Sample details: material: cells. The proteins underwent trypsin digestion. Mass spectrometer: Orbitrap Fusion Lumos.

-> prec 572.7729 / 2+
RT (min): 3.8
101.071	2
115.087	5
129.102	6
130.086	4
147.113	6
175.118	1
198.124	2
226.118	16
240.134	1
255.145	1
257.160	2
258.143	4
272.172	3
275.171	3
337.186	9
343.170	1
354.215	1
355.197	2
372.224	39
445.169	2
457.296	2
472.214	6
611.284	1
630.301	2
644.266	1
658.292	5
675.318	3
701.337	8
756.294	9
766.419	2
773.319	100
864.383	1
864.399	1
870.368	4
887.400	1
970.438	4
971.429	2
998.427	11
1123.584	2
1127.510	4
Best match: RGEEWDPQK
Match probability: 99%
Modifications: none | Elemental formula: C49H73N15O17 | Theoretical neutral mass: 1143.5309 Da | Precursor error: +0.3 ppm | Stretches of unproven order: R1-E3
Annotation:
101.071	2 (Imm-Q)
115.087	5 (?)
129.102	6 (y1-H2O)
130.086	4 (y1-NH3)
147.113	6 (y1)
175.118	1 (?)
198.124	2 (int(PQ-CO))
226.118	16 (int(PQ))
240.134	1 (?)
255.145	1 (?)
257.160	2 (y2-H2O)
258.143	4 (y2-NH3)
272.172	3 (?)
275.171	3 (y2)
337.186	9 (?)
343.170	1 (b3)
354.215	1 (y3-H2O)
355.197	2 (y3-NH3)
372.224	39 (y3)
445.169	2 (int(EEW))
457.296	2 (?)
472.214	6 (b4)
611.284	1 (?)
630.301	2 (a5)
644.266	1 (?)
658.292	5 (b5)
675.318	3 (?)
701.337	8 (?)
756.294	9 (b6-NH3)
766.419	2 (?)
773.319	100 (b6)
864.383	1 (?)
864.399	1 (?)
870.368	4 (b7)
887.400	1 (?)
970.438	4 (a8)
971.429	2 (?)
998.427	11 (b8)
1123.584	2 (?)
1127.510	4 (?)